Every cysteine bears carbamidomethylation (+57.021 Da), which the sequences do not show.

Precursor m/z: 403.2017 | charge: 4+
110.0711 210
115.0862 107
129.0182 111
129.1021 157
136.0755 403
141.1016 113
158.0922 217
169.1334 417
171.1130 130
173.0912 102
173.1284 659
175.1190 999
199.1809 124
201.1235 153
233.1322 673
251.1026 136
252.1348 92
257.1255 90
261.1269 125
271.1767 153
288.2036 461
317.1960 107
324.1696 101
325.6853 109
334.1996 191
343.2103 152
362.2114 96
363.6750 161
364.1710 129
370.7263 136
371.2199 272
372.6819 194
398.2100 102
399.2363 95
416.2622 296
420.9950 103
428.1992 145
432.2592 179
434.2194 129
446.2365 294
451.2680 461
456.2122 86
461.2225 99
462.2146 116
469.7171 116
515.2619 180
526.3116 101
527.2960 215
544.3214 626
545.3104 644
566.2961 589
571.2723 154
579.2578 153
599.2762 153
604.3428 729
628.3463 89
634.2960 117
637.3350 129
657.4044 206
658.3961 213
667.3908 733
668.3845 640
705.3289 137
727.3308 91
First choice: QAAAHHQQTADYLR, highly likely
Modified residues: none
Molecular formula: C68H104N24O22
Calculated mass: 1608.7757 Da
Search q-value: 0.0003
Protein's organism: Mycobacterium tuberculosis
Order not shown by the fragments: Q1-Q7, Q8-T9
Annotation:
imm(H)	110.0711
imm(Y)	136.0755
y1-NH3	158.0922
y1	175.1190
y2-NH3	271.1767
y2	288.2036
b4-H2O	324.1696
b7-H2O^2	363.6750
b7-NH3^2	364.1710
b7^2	372.6819
b8-NH3^2	428.1992
y3	451.2680
b5-H2O	461.2225
b5-NH3	462.2146
y4	566.2961
b6-NH3	599.2762
y5	637.3350
b7-NH3	727.3308

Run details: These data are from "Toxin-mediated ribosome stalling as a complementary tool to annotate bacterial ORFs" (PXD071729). Taxon: Mycobacterium tuberculosis H37Rv. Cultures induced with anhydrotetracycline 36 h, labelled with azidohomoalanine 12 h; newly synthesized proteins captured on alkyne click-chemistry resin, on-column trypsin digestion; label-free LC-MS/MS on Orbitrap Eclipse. Digestion of the proteins employed trypsin. MS/MS acquired on Orbitrap Eclipse.